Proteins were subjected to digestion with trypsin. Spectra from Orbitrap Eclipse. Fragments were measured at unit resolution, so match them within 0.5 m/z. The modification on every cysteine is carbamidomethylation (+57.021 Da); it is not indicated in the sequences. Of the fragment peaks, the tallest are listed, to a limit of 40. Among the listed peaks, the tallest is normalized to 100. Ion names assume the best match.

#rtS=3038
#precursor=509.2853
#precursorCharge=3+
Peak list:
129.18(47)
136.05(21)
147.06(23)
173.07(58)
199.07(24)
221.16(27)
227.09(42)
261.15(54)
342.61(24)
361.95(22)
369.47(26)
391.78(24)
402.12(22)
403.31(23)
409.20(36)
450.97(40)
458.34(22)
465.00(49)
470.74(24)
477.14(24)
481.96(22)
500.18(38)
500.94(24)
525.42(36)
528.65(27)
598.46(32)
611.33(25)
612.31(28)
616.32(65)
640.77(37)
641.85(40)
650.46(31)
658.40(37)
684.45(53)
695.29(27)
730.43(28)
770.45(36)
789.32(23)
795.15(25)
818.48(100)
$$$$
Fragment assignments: y4 (458.34); y6 +PE (684.45); y6 2+ (342.61); b5 (525.42); b9 2+ (470.74)
First choice: KVPEAM[Oxidation]GLPEAVLR
Certainty: very likely
Alternative assignments: none in contention
Modifications: oxidation on M6; Molecular formula: C67H116N18O20S; Calculated mass: 1524.8334 Da; Precursor neutral mass: 1524.834 Da; Order not fixed by the main ion series: K1-A5, M6-L8, A11-R14